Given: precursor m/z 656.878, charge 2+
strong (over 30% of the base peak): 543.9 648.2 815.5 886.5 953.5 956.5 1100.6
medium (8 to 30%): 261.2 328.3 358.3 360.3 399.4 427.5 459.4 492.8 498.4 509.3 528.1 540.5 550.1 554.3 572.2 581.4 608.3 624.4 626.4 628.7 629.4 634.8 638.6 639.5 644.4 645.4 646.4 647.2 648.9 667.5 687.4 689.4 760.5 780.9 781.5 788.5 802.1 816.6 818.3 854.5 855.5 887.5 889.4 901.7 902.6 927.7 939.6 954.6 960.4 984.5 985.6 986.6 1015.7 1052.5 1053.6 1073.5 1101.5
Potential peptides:
* LVDVAQDLVVNK: 99%
Mods: none
Theoretical neutral mass: 1311.7398 Da
Share of listed intensity explained: 45%
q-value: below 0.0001
Order taken from the database: L1-V2, D7-L8, N11-K12
Marked peaks: 261.2 -> y2, 328.3 -> b3, 360.3 -> y3, 459.4 -> y4, 498.4 -> b5, 608.3 -> b6-H2O, 626.4 -> b6, 648.2 -> prec-H2O(2+), 687.4 -> y6, 815.5 -> y7, 816.6 -> y7 isotope, 854.5 -> b8, 855.5 -> b8 isotope, 886.5 -> y8, 887.5 -> y8 isotope, 953.5 -> b9, 954.6 -> b9 isotope, 985.6 -> y9, 986.6 -> y9 isotope, 1100.6 -> y10, 1101.5 -> y10 isotope

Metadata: The study's record names Bathymodiolus thermophilus and Bathymodiolus azoricus. Recorded for this sample: material: gill tissue. The peptides result from digestion with trypsin. MS2 resolution: low (0.5 m/z tolerance).